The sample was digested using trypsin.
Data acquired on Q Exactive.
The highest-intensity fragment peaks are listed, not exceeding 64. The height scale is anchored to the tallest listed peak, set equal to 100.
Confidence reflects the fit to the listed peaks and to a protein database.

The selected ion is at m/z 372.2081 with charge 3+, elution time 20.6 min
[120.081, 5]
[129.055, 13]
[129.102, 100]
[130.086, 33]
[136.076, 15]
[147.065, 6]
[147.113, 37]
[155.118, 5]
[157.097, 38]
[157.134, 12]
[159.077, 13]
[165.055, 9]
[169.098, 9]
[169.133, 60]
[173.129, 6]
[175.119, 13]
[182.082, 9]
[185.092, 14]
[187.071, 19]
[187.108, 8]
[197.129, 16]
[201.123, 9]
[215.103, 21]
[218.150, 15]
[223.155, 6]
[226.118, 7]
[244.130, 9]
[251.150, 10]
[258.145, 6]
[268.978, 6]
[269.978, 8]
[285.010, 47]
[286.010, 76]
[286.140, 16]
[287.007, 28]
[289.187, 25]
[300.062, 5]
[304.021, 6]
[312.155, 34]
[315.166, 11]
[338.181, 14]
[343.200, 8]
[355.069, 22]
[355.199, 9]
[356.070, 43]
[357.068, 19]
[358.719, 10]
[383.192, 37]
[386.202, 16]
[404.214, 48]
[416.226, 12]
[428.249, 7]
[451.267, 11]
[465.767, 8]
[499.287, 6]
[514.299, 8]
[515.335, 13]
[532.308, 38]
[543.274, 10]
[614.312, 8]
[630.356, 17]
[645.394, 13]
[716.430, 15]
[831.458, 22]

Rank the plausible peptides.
{"SPVDAIKDAAK": "99%"}

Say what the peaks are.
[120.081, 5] [unknown]
[129.055, 13] [unknown]
[129.102, 100] [y1-H2O]
[130.086, 33] [y1-NH3]
[136.076, 15] [unknown]
[147.065, 6] [unknown]
[147.113, 37] [y1]
[155.118, 5] [unknown]
[157.097, 38] [a2]
[157.134, 12] [unknown]
[159.077, 13] [unknown]
[165.055, 9] [unknown]
[169.098, 9] [unknown]
[169.133, 60] [unknown]
[173.129, 6] [unknown]
[175.119, 13] [unknown]
[182.082, 9] [unknown]
[185.092, 14] [b2]
[187.071, 19] [unknown]
[187.108, 8] [unknown]
[197.129, 16] [unknown]
[201.123, 9] [y2-NH3]
[215.103, 21] [unknown]
[218.150, 15] [y2]
[223.155, 6] [unknown]
[226.118, 7] [unknown]
[244.130, 9] [unknown]
[251.150, 10] [unknown]
[258.145, 6] [y5-NH3++]
[268.978, 6] [unknown]
[269.978, 8] [unknown]
[285.010, 47] [unknown]
[286.010, 76] [unknown]
[286.140, 16] [int VDA]
[287.007, 28] [unknown]
[289.187, 25] [y3]
[300.062, 5] [unknown]
[304.021, 6] [unknown]
[312.155, 34] [int PVD]
[315.166, 11] [int KDA]
[338.181, 14] [unknown]
[343.200, 8] [y10+++]
[355.069, 22] [unknown]
[355.199, 9] [unknown]
[356.070, 43] [unknown]
[357.068, 19] [unknown]
[358.719, 10] [y7++]
[383.192, 37] [int PVDA]
[386.202, 16] [y4-H2O]
[404.214, 48] [y4]
[416.226, 12] [unknown]
[428.249, 7] [int DAIK]
[451.267, 11] [unknown]
[465.767, 8] [y9++]
[499.287, 6] [unknown]
[514.299, 8] [unknown]
[515.335, 13] [unknown]
[532.308, 38] [y5]
[543.274, 10] [unknown]
[614.312, 8] [unknown]
[630.356, 17] [unknown]
[645.394, 13] [y6]
[716.430, 15] [y7]
[831.458, 22] [y8]